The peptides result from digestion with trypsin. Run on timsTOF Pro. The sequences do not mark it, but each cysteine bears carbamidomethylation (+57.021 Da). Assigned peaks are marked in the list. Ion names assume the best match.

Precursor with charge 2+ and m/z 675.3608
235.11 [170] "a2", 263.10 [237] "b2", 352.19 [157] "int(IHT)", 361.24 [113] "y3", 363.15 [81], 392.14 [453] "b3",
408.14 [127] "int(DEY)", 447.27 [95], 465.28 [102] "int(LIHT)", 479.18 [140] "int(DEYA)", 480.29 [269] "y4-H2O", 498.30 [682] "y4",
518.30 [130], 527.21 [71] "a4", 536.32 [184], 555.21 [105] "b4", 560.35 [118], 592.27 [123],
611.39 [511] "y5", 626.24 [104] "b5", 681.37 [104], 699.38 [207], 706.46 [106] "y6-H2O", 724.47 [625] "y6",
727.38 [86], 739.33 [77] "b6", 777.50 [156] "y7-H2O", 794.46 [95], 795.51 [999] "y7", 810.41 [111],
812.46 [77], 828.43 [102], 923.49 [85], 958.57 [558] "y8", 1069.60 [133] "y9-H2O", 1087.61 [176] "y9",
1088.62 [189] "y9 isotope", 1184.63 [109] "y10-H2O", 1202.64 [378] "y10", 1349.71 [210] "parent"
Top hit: FDEYALIHTIK
Probability correct: 99%
PTMs: none
Cleavages seen: 8 of 10
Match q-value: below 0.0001
Observed mass: 1348.707 Da
Stretches of unproven order: T9-K11